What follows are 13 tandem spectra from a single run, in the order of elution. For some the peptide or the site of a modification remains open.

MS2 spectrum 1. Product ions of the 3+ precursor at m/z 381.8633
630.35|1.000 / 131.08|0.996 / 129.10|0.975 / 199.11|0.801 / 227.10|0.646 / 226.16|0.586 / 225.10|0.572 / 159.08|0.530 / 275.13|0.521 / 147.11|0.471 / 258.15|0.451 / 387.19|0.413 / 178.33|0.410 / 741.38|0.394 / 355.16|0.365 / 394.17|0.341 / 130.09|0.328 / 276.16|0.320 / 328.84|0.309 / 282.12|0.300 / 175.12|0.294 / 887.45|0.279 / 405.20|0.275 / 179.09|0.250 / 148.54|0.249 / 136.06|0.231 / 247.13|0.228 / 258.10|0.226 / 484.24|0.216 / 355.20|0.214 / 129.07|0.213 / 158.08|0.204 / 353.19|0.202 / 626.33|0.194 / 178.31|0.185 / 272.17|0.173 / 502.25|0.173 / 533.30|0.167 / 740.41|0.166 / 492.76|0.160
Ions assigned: 147.11 -> y1 +K, 276.16 -> y2 +E, 405.20 -> y3 +E, 533.30 -> y4 +K, 630.35 -> y5 +P, 887.45 -> y7 +EQ, 492.76 -> y8++ +P, 328.84 -> y8+++, 159.08 -> b2 +GT, 129.10 -> y1-H2O, 130.09 -> y1-NH3, 258.15 -> y2-H2O, 387.19 -> y3-H2O, 741.38 -> y6-NH3, 484.24 -> y8-NH3++, 131.08 -> a2, 355.16 -> int(PEQ)
Proposed sequence: GTPEQPKEEK at M+1 (0.99)
Modified residues: none
Formula: C48H79N13O19
Bonds covered: 7 of 9
Order not fixed by the main ion series: G1-T2, E4-Q5

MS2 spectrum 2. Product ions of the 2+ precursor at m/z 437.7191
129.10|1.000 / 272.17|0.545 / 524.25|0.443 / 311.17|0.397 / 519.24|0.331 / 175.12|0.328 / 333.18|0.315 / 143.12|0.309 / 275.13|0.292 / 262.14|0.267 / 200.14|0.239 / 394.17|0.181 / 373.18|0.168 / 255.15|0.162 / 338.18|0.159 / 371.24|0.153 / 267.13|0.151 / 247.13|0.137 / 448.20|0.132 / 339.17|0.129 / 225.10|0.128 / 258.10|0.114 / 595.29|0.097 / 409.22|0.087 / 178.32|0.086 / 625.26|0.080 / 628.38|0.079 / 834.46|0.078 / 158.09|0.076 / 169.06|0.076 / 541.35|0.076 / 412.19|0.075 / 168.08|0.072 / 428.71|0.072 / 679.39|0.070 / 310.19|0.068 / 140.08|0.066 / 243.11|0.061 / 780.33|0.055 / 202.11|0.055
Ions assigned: 262.14 -> y2 +KD, 333.18 -> y3 +A, 448.20 -> y4 +D, 519.24 -> y5 +A, 243.11 -> b3 +QGG, 168.08 -> b2-H2O, 169.06 -> b2-NH3, 225.10 -> b3-H2O, 339.17 -> b4-NH3, 409.22 -> b5-H2O, 524.25 -> b6-H2O, 595.29 -> b7-H2O, 158.09 -> a2, 428.71 -> precursor-H2O++
Proposed sequence: QGGIADAKD (0.99)
Modified residues: none
Formula: C35H59N11O15
Bonds covered: 5 of 8
Peptide ends: one end was not made by the enzyme
Order not fixed by the main ion series: Q1-G3, K8-D9

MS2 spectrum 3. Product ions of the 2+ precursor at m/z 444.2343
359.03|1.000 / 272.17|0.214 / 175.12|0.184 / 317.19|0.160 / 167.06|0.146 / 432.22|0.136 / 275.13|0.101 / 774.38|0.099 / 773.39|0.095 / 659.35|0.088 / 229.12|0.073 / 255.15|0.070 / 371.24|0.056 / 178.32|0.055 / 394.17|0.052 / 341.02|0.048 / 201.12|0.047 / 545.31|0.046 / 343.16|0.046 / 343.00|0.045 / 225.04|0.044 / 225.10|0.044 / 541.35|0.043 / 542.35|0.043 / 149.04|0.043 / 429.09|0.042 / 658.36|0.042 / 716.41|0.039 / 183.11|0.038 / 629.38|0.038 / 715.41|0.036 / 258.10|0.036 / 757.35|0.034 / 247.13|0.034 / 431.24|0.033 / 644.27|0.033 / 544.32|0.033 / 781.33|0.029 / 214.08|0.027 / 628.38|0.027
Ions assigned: 175.12 -> y1 +R, 317.19 -> y3 +AA, 432.22 -> y4 +N(deam), 545.31 -> y5 +L, 659.35 -> y6 +N, 774.38 -> y7 +D, 229.12 -> b2 +LD, 343.16 -> b3 +N, 757.35 -> y7-NH3, 201.12 -> a2
Proposed sequence: LDNLN(deam)AAR (0.99)
Modified residues: deamidation on N5
Formula: C36H62N12O14
Bonds covered: 6 of 7
Order not fixed by the main ion series: none

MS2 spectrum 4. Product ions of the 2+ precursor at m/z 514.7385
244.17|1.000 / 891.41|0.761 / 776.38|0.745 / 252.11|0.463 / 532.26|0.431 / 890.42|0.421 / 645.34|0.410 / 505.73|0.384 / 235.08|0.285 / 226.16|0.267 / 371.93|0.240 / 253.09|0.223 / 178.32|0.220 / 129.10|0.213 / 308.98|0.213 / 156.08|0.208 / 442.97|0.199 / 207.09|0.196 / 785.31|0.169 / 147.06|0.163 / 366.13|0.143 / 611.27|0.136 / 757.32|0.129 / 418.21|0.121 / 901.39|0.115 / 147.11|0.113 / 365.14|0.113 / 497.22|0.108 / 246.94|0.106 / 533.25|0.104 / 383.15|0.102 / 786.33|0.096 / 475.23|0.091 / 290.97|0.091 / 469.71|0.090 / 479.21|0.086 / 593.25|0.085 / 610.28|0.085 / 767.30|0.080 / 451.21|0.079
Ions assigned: 147.11 -> y1 +K, 244.17 -> y2 +P, 418.21 -> y3 +C(pam), 475.23 -> y4 +G, 532.26 -> y5 +G, 645.34 -> y6 +L, 776.38 -> y7 +M, 891.41 -> y8 +N(deam), 253.09 -> b2 +HN(deam), 497.22 -> b4 +ML, 611.27 -> b6 +GG, 785.31 -> b7 +C(pam), 129.10 -> y1-H2O, 226.16 -> y2-H2O, 235.08 -> b2-H2O, 366.13 -> b3-H2O, 479.21 -> b4-H2O, 593.25 -> b6-H2O, 767.30 -> b7-H2O, 757.32 -> a7, 505.73 -> precursor-H2O++
Proposed sequence: HN(deam)MLGGC(pam)PK (0.98)
Modified residues: deamidation on N2 and propionamide on C7
Formula: C42H69N13O13S2
Bonds covered: 8 of 8
Order not fixed by the main ion series: none

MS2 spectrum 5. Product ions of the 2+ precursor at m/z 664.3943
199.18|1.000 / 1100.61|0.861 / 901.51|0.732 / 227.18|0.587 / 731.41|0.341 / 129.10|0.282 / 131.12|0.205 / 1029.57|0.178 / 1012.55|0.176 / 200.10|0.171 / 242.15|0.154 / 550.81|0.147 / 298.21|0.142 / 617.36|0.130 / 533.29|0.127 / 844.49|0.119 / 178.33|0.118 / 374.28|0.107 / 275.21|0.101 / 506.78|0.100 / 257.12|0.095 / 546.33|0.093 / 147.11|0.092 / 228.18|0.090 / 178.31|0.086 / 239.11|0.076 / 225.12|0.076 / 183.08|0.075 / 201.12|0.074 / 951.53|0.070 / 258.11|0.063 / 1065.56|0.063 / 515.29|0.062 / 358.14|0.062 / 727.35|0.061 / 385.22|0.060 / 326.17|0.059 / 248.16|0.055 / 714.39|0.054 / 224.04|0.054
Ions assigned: 147.11 -> y1 +K, 275.21 -> y2 +K, 374.28 -> y3 +V, 546.33 -> y5 +GD, 617.36 -> y6 +A, 731.41 -> y7 +N, 844.49 -> y8 +I, 901.51 -> y9 +G, 1029.57 -> y10 +Q, 515.29 -> y10++, 1100.61 -> y11 +A, 550.81 -> y11++, 227.18 -> b2 +LI, 298.21 -> b3 +A, 129.10 -> y1-H2O, 714.39 -> y7-NH3, 1012.55 -> y10-NH3, 506.78 -> y10-NH3++, 199.18 -> a2, 200.10 -> int(AQ), 257.12 -> int(AQG), 358.14 -> int(NAGD)
Proposed sequence: LIAQGINAGDVKK at M+1 (0.99)
Modified residues: none
Formula: C58H103N17O18
Bonds covered: 10 of 12
Order not fixed by the main ion series: G9-D10

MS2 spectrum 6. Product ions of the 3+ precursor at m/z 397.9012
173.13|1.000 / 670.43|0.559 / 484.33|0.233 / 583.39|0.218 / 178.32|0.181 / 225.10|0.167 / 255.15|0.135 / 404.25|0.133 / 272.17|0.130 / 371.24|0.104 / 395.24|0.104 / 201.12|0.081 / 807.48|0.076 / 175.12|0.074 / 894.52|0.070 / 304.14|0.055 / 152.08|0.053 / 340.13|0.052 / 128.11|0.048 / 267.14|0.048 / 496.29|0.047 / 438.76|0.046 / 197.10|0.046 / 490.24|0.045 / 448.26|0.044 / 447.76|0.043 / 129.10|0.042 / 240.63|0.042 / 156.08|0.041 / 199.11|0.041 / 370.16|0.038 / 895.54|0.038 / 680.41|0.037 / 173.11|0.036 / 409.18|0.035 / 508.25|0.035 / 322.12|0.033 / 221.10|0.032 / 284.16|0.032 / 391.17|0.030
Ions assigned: 175.12 -> y1 +R, 272.17 -> y2 +P, 371.24 -> y3 +V, 484.33 -> y4 +I, 583.39 -> y5 +V, 670.43 -> y6 +S, 807.48 -> y7 +H, 404.25 -> y7++, 894.52 -> y8 +S, 447.76 -> y8++, 496.29 -> y9++ +P, 201.12 -> b2 +SL, 255.15 -> y2-NH3, 395.24 -> y7-H2O++, 438.76 -> y8-H2O++, 173.13 -> a2, 197.10 -> int(SH-CO), 225.10 -> int(SH), 409.18 -> int(PSHS), 508.25 -> int(PSHSV), 448.26 -> y8++ M+1
Proposed sequence: SLPSHSVIVPR (0.99)
Modified residues: none
Formula: C53H90N16O15
Bonds covered: 9 of 10
Peptide ends: one end was not made by the enzyme
Order not fixed by the main ion series: S1-L2

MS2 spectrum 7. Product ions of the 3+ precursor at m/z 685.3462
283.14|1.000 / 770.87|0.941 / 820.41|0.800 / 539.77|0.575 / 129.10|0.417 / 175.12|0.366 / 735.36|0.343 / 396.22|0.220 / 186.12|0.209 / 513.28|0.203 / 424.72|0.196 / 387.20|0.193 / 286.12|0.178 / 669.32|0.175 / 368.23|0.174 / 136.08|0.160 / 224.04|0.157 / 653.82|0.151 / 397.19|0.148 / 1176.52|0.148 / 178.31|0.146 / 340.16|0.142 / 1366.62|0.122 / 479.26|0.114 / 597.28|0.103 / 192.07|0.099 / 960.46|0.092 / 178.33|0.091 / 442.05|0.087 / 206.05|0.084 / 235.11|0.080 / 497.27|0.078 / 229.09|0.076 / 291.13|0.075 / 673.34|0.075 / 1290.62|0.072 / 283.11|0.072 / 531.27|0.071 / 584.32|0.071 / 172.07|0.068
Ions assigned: 175.12 -> y1 +R, 387.20 -> y3 +PD, 424.72 -> y7++, 539.77 -> y9++ +TE, 597.28 -> y10++ +D, 653.82 -> y11++ +I, 735.36 -> y12++ +Y, 770.87 -> y13++ +A, 820.41 -> y14++ +V, 229.09 -> b3 +GGN, 286.12 -> b4 +G, 513.28 -> b6 +KV, 584.32 -> b7 +A, 673.34 -> y5-NH3, 960.46 -> y8-NH3, 1176.52 -> y10-NH3, 397.19 -> b5-NH3, 172.07 -> int(GN), 186.12 -> int(GK), 235.11 -> int(AY), 136.08 -> imm(Y)
Proposed sequence: GGNGKVAYIDTEGTFRPDR at M+1 (0.99)
Modified residues: none
Formula: C88H137N27O30
Bonds covered: 11 of 18
Order not fixed by the main ion series: G1-N3, T11-E12, G13-R16, P17-D18

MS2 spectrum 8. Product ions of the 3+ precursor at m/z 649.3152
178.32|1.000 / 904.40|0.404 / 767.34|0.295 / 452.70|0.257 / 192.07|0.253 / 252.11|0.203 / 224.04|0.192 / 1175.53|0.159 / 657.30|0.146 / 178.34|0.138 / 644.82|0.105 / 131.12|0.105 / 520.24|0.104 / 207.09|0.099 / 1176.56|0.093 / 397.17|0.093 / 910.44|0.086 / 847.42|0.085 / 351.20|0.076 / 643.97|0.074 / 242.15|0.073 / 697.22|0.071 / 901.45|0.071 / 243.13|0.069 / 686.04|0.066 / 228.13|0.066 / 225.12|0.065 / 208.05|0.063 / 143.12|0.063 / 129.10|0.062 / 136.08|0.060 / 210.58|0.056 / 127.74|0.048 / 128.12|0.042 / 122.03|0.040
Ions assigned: 767.34 -> y6, 904.40 -> y7 +H, 452.70 -> y7++, 644.82 -> y11++, 847.42 -> y14++ +YLE, 252.11 -> b2 +HN, 657.30 -> b5 +YLE, 397.17 -> b3-H2O, 520.24 -> int(NYLE), 136.08 -> imm(Y)
Proposed sequence: HNYLEISAIHNEEGYR at M+1 (0.90)
Modified residues: none
Formula: C85H125N25O28
Bonds covered: 4 of 15
Order not fixed by the main ion series: H1-N2, Y3-E5, I6-I9, N11-R16

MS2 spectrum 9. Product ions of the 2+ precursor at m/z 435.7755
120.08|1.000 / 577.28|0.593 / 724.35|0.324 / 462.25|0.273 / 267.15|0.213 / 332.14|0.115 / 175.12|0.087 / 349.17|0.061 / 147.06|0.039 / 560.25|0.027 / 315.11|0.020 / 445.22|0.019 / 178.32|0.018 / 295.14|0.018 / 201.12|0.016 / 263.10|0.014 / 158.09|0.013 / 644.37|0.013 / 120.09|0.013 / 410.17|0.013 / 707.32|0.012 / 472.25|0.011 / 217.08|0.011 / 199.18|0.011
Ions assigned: 175.12 -> y1 +R, 644.37 -> y6, 158.09 -> y1-NH3, 199.18 -> a2
Proposed sequence: LLVLDAAR (0.45) or something unlisted (0.55)

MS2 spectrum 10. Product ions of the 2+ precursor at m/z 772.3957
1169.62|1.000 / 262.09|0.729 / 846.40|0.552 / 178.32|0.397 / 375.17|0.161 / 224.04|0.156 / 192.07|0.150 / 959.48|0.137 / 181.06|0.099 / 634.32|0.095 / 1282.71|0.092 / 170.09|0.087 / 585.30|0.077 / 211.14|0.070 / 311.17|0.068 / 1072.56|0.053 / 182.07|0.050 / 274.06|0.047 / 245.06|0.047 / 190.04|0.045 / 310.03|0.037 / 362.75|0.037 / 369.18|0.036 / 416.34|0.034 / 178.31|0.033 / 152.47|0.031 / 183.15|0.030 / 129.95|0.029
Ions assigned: 634.32 -> y6, 846.40 -> y8 +PD, 959.48 -> y9 +L, 1072.56 -> y10 +L, 1169.62 -> y11 +P, 1282.71 -> y12 +L, 262.09 -> b2 +NM(ox), 375.17 -> b3 +L, 585.30 -> b5 +PL, 245.06 -> b2-NH3, 311.17 -> b3-CH4SO, 183.15 -> int(LP-CO), 211.14 -> int(LP)
Proposed sequence: NM(ox)LPLLPDSEGSVR (0.90)
Modified residues: oxidation on M2
Formula: C65H110N18O23S
Bonds covered: 6 of 13
Peptide ends: one end was not made by the enzyme
Order not fixed by the main ion series: N1-M2, P7-D8, S9-R14

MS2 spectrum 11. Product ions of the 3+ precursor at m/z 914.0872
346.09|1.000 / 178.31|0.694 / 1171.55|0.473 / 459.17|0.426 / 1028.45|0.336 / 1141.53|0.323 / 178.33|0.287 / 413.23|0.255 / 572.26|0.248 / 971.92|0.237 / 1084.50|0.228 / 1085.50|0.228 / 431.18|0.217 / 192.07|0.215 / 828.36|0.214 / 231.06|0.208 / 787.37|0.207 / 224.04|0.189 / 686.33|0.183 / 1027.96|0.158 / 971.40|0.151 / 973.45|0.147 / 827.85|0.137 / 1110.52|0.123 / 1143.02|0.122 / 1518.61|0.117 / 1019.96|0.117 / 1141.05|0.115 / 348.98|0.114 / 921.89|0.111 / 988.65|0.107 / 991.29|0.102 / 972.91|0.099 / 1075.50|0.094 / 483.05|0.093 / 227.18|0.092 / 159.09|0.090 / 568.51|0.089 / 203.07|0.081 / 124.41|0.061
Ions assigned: 413.23 -> y3 +HTR, 686.33 -> y6 +GTD, 787.37 -> y7 +T, 973.45 -> y8 +W, 1171.55 -> y10 +PT, 827.85 -> y14++, 971.40 -> y17++ +TAD, 1027.96 -> y18++ +L, 1084.50 -> y19++ +I, 1141.05 -> y20++ +L, 231.06 -> b2 +DD, 346.09 -> b3 +D, 459.17 -> b4 +I, 572.26 -> b5 +L, 1075.50 -> y19-H2O++, 203.07 -> a2, 431.18 -> a4, 227.18 -> int(IL), 159.09 -> imm(W), 1028.45 -> y18++ M+1
Proposed sequence: DDDILILTADHGC(pam)DPTWTGTDHTR at M+1 (0.99)
Modified residues: propionamide on C13
Formula: C115H175N33O43S
Bonds covered: 12 of 23
Order not fixed by the main ion series: T8-D10, H11-D14, P15-T16, G19-D21, H22-R24

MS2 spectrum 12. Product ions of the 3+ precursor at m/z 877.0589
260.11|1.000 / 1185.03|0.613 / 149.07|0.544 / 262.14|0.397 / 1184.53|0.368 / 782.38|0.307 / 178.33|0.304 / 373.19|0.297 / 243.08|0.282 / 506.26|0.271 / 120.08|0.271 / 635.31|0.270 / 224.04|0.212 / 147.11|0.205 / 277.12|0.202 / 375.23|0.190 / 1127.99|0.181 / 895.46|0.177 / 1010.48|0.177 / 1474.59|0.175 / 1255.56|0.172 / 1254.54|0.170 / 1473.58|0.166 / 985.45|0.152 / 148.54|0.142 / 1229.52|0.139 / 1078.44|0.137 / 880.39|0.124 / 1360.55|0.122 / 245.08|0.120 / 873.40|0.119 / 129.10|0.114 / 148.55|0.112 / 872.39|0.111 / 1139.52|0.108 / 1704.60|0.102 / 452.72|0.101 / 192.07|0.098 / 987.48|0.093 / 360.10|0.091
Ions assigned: 147.11 -> y1 +K, 262.14 -> y2 +D, 375.23 -> y3 +I, 506.26 -> y4 +M, 635.31 -> y5 +E, 782.38 -> y6 +F, 895.46 -> y7 +L, 1010.48 -> y8 +D, 1139.52 -> y9 +E, 1254.54 -> y10 +D, 1078.44 -> y17++, 1127.99 -> y18++ +V, 1184.53 -> y19++ +L, 260.11 -> b2 +MQ, 373.19 -> b3 +L, 129.10 -> y1-H2O, 243.08 -> b2-NH3, 245.08 -> int(DE), 277.12 -> int(FE), 120.08 -> imm(F), 1185.03 -> y19++ M+1
Proposed sequence: MQLVEREENDEDEDLFEMIDK at M+2 (0.99)
Modified residues: none
Formula: C109H171N27O44S2
Bonds covered: 13 of 20
Order not fixed by the main ion series: M1-Q2, E5-E11

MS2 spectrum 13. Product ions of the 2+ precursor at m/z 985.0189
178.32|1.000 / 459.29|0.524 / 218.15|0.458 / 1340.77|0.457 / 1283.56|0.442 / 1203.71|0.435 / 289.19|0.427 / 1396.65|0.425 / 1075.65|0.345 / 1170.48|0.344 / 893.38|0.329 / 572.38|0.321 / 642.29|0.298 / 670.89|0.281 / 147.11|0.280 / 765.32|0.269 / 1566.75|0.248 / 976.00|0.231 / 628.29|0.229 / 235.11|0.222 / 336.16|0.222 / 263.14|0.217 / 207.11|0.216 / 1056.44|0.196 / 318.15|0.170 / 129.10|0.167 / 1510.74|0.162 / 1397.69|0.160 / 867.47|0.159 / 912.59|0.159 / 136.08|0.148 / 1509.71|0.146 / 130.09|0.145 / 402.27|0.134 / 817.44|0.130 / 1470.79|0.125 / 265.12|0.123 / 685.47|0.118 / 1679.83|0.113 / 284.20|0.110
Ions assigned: 147.11 -> y1 +K, 218.15 -> y2 +A, 289.19 -> y3 +A, 402.27 -> y4 +L, 459.29 -> y5 +G, 572.38 -> y6 +L, 685.47 -> y7 +L, 912.59 -> y9 +NL, 1075.65 -> y10 +Y, 1203.71 -> y11 +Q, 1340.77 -> y12 +H, 670.89 -> y12++, 867.47 -> y15++ +TYE, 235.11 -> b2 +AY, 336.16 -> b3 +T, 765.32 -> b6 +YEH, 893.38 -> b7 +Q, 1056.44 -> b8 +Y, 1170.48 -> b9 +N, 1283.56 -> b10 +L, 642.29 -> b10++, 1396.65 -> b11 +L, 1509.71 -> b12 +L, 1566.75 -> b13 +G, 1679.83 -> b14 +L, 129.10 -> y1-H2O, 130.09 -> y1-NH3, 318.15 -> b3-H2O, 207.11 -> a2, 976.00 -> precursor-NH3++, 284.20 -> int(LLG), 136.08 -> imm(Y)
Proposed sequence: AYTYEHQYNLLLGLAAK at M+1 (0.99)
Modified residues: none
Formula: C92H138N22O26
Bonds covered: 14 of 16
Order not fixed by the main ion series: A1-Y2, Y4-E5

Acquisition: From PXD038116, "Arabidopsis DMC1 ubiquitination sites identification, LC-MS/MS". Sample details: organism: Arabidopsis thaliana; material: recombinant DMC1 protein purified from Escherichia coli; treatment: in vitro ubiquitination assay. The digest was prepared with trypsin. For these measurements the instrument was Orbitrap Fusion Lumos.